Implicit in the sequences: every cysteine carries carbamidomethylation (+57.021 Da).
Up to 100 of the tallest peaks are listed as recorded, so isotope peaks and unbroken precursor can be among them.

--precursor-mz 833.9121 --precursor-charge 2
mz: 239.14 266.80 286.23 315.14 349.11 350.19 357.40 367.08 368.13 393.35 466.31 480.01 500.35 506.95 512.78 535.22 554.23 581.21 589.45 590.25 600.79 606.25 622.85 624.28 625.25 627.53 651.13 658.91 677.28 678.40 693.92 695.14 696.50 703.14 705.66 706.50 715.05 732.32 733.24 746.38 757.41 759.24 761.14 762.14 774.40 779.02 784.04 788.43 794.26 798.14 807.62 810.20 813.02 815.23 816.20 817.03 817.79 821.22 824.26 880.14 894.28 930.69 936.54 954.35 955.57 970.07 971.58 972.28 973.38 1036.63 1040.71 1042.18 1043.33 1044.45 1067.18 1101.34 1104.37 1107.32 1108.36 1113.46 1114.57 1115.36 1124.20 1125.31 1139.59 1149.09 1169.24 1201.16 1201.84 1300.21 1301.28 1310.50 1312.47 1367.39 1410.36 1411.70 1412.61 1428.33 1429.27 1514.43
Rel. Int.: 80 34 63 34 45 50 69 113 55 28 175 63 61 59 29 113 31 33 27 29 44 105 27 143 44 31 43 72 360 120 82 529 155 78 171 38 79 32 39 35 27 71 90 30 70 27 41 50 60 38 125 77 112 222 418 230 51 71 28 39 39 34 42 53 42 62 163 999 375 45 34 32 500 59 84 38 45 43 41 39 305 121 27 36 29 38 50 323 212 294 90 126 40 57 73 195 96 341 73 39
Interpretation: THQVSAAPTSSAGDGFK[Label:13C(6)]
Confidence: very strong
Monoisotopic mass: 1665.8054 Da
Explained intensity: 49%
Cleavages seen: 10 of 16
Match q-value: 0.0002
Source protein: Sterol carrier protein 2 (Scp2, P32020)
Location: 416-432
Taxon: Mus musculus
Matched peaks:
239.14 → b(2)
349.11 → b(3)-H2O
367.08 → b(3)
466.31 → b(4)
535.22 → b(5)-H2O
606.25 → b(6)-H2O
624.28 → b(6)
625.25 → b(6) M+1
677.28 → b(7)-H2O
678.40 → b(7)-H2O M+1
695.14 → b(7)
954.35 → y(10)-H2O
972.28 → y(10)
973.38 → y(10) M+1
1043.33 → y(11)
1044.45 → y(11) M+1
1067.18 → b(11)
1114.57 → y(12)
1201.16 → y(13)
1310.50 → b(14)
1367.39 → b(15)
1428.33 → y(15)
1429.27 → y(15) M+1
1514.43 → b(16)

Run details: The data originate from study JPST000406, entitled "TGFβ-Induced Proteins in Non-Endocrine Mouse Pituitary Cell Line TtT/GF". The sample is from Mus musculus. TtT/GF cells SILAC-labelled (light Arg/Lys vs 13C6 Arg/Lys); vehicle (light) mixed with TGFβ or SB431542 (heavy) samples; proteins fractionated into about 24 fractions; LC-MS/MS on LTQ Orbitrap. Sample details: strain: TtT/GF; material: cultured cells; silac mix: vehicle (light) and SB431542 TGFβ receptor I inhibitor (heavy); fraction: fraction 13. Proteins were digested with trypsin. Measured on LTQ Orbitrap. Fragments were measured at unit resolution, so match them within 0.5 m/z.